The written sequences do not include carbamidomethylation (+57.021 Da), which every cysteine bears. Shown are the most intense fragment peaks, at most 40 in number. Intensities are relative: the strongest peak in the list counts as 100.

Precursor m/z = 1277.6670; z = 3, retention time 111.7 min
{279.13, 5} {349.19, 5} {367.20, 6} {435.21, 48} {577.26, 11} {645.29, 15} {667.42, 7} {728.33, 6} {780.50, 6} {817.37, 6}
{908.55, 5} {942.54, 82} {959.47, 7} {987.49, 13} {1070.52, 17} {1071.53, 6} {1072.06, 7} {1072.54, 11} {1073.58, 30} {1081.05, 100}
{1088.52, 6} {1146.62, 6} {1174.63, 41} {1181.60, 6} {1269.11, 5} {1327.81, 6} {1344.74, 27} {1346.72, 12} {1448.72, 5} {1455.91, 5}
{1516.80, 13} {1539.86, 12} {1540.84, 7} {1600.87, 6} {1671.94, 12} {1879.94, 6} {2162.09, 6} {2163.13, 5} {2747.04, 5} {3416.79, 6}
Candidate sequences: {"ALLLQQLQGLDQFAMPPATYDTAGLTMPTATLGNLR": "very likely"}
Molecular formula: C170H276N44O52S2
Calculated mass: 3829.9747 Da
Precursor error: +1.2 ppm
Backbone bonds with an ion: 10 of 35
Organism: Homo sapiens
Measured neutral mass: 3829.979 Da
Matched peaks: 367.20 [internal-PPAT], 645.29 [internal-PPATYD], 667.42 [b6], 780.50 [b7], 908.55 [b8], 942.54 [y9], 1072.06 [y21-18^2], 1072.54 [y21-17^2], 1073.58 [y10], 1081.05 [y21^2], 1174.63 [y11], 1344.74 [y13], 1516.80 [y15], 1539.86 [b14]

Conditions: The analysed material came from Homo sapiens. The protease used was trypsin. How were the ions fragmented? By HCD.